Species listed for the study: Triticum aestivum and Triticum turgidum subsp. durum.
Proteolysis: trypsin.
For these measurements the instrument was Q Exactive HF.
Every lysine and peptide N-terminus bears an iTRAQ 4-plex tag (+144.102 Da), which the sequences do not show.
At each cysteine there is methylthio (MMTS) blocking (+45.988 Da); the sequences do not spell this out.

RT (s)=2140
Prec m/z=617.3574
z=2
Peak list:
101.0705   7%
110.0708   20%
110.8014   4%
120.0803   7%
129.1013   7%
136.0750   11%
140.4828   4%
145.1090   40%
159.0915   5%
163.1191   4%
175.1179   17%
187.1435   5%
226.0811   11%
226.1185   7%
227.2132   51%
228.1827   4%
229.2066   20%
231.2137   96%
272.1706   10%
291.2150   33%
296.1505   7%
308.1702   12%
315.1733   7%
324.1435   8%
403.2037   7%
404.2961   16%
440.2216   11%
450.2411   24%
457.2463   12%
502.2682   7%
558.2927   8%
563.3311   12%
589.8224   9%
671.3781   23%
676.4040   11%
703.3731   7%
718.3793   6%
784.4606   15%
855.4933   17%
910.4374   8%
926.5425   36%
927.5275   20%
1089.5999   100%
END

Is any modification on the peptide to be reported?
No, none to report.

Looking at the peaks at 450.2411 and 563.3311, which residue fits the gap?
A gap of 113.0900 fits leucine or isoleucine (L/I), residue mass 113.0841.

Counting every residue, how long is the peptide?
Residue count: 10.

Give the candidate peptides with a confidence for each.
{"YAALLTPQGR": "99%"}

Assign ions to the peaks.
tag ion (145.1090) | y9 (926.5425) | b3 (450.2411) | y6 (671.3781) | y1 (175.1179) | y8 (855.4933) | y7 (784.4606) | b4 (563.3311) | b1 (308.1702) | y4 (457.2463) | y4-NH3 (440.2216) | b5 (676.4040) | immonium Y (136.0750) | y5 (558.2927) | immonium Q (101.0705)

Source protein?
CAF17 C-terminal domain-containing protein (CFC21_054486, A0A9R1GEU5, Triticum aestivum), residues 91 to 100; it is shared, with other genes numbering 2.

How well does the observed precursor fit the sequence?
The error is +0.3 ppm, given a calculated m/z of 617.3572.

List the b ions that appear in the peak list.
b1, b3, b4 and b5.